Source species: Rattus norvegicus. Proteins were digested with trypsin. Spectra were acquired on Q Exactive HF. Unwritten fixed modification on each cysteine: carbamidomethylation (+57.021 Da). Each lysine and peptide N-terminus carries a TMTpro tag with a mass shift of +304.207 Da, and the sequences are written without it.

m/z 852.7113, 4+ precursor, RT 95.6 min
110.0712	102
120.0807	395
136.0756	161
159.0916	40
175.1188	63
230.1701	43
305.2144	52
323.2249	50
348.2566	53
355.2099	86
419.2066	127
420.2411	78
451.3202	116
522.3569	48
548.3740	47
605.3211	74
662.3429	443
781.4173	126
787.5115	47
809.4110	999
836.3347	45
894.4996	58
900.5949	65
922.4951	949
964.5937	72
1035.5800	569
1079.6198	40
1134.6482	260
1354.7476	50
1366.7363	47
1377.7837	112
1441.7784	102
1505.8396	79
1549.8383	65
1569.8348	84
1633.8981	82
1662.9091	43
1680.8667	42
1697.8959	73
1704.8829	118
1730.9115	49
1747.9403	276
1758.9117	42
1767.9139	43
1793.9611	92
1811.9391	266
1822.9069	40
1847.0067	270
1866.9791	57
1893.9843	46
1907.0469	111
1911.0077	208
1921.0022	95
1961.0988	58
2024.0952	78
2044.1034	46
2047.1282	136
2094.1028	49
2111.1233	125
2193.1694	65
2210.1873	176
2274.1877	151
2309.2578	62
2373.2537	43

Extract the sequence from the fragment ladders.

The precursor at m/z 852.7113, charge 4+, has a neutral mass of 3406.816 Da.

y-ion ladder, read starting at the C-terminus, from H2O plus a proton (19.018):
y1 175.1188: +156.1010 = R
y3 419.2066: +244.0878 = a gap that may be D + E, or M(+15.99) + P (this step gives no order)
y5 964.5937: +545.3871 = a gap that may be K(+304.21) + L/I (this step gives no order)
y6 1079.6198: +115.0261 = D
y8 1354.7476: +275.1278 = a gap that may be F + Q (this step gives no order)
y9 1441.7784: +87.0308 = S
y10 1569.8348: +128.0564 = Q
y11 1697.8959: +128.0611 = Q
y12 1811.9391: +114.0432 = N
y13 1911.0077: +99.0686 = V
y14 2024.0952: +113.0875 = L/I
y15 2111.1233: +87.0281 = S
y16 2274.1877: +163.0644 = Y
y17 2373.2537: +99.0660 = V
MH+ minus the last y ion: 1034.57 = a gap (residues unknown)

b ions, from the N-terminus, starting at a proton (1.007):
b1 420.2411: +419.2338 = tentatively D, after taking off the terminal +304.21
b3 605.3211: +185.0800 = a gap that may be A + N, or G + Q (this step gives no order)
b4 662.3429: +57.0218 = G
b5 809.4110: +147.0681 = F
b6 922.4951: +113.0841 = L/I
b7 1035.5800: +113.0849 = L/I
b8 1134.6482: +99.0682 = V

The steps fix {419.2338}{185.0800}GFLLVYSLVNQQS{275.1278}D{545.3871}{244.0878}R, where a mass stands for residues that they leave open. Any L could be I.

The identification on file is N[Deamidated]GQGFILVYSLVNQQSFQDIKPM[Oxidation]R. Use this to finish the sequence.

[TMTpro]-N[Deamidated] weighs 419.234, for the gap of 419.2338.
GQ weighs 185.080, for the gap of 185.0800.
FQ weighs 275.127, for the gap of 275.1278.
IK[TMTpro] weighs 545.386, for the gap of 545.3871.
PM[Oxidation] weighs 244.088, for the gap of 244.0878.
Its calculated mass is 3406.820 Da, and the precursor gives 3406.816.

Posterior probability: 0.90
Other contenders: N[Deamidated]GQGFILVYSLVNQQSFQDIKP[Oxidation]MR - 0.10
Peak annotations under the best match: {"F immonium": 120.0807, "Y immonium": 136.0756, "y1": 175.1188, "whole tag": 305.2144, "y3-CH4SO": 355.2099, "y3": 419.2066, "b1": 420.2411, "b3": 605.3211, "b4": 662.3429, "a5": 781.4173, "y4-CH4SO": 787.5115, "b5": 809.4110, "a6": 894.4996, "y5-CH4SO": 900.5949, "b6": 922.4951, "y5": 964.5937, "b7": 1035.5800, "y6": 1079.6198, "b8": 1134.6482, "y8": 1354.7476, "b10-H2O": 1366.7363, "y9-CH4SO": 1377.7837, "y9": 1441.7784, "y10-CH4SO": 1505.8396, "y10": 1569.8348, "y11-CH4SO": 1633.8981, "y11-NH3": 1680.8667, "y11": 1697.8959, "y12-CH4SO": 1747.9403, "y12": 1811.9391, "y13-CH4SO": 1847.0067, "y13-NH3": 1893.9843, "y13": 1911.0077, "y14": 2024.0952, "y15-CH4SO": 2047.1282, "y15-NH3": 2094.1028, "y15": 2111.1233, "y16-CH4SO": 2210.1873, "y16": 2274.1877, "y17-CH4SO": 2309.2578, "y17": 2373.2537}